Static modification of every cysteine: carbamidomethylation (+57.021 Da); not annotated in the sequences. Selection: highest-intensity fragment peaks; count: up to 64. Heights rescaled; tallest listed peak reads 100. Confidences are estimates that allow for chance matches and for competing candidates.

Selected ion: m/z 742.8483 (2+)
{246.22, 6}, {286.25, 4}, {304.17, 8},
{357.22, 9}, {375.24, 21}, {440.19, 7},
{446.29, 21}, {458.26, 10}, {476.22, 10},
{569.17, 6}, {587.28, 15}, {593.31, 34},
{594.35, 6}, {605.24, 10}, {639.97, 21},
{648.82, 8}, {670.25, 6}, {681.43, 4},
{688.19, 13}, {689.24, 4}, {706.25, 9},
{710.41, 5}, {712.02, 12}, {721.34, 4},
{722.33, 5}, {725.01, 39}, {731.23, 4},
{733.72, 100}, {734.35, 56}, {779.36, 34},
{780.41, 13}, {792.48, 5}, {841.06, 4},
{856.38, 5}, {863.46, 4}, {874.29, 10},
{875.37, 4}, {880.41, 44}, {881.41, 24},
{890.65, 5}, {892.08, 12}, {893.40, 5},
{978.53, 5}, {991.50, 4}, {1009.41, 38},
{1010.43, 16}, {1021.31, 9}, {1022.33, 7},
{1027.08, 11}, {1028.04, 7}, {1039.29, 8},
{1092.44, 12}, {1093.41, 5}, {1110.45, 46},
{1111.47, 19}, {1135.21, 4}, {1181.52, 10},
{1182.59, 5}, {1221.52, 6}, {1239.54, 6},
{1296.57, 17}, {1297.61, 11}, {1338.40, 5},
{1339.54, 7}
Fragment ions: 246.22 [y2], 304.17 [b3], 357.22 [y3-18 or b4-18], 375.24 [y3], 446.29 [y4], 458.26 [b5-18], 476.22 [b5], 587.28 [b6-18], 593.31 [y5], 594.35 [y5+i], 605.24 [b6], 639.97 [y11-18^2], 648.82 [y11^2], 688.19 [b7-18], 706.25 [b7], 733.72 [prec-18^2], 779.36 [y6], 780.41 [y6+i], 863.46 [y7-17], 874.29 [b8-18], 875.37 [b8-18+i], 880.41 [y7], 881.41 [y7+i], 991.50 [y8-18], 1009.41 [y8], 1010.43 [y8+i], 1021.31 [b9-18], 1022.33 [b9-18+i], 1039.29 [b9], 1092.44 [b10-18], 1110.45 [y9 or b10], 1181.52 [y10], 1182.59 [y10+i], 1221.52 [b11-18], 1239.54 [b11], 1296.57 [y11], 1297.61 [y11+i], 1338.40 [b12]
Top candidate: TSDATETWFAEVK
Confidence: high
Alternative assignments: none in contention
Modifications: none; Molecular formula: C66H97N15O24; Theoretical neutral mass: 1483.6831 Da; Protein: Protein-glutamine gamma-glutamyltransferase 4 (CGI_10001531, K1PKF5)

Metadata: The sample comes from Magallana gigas. Proteins were digested with trypsin. MS2 resolution: low (0.5 m/z tolerance).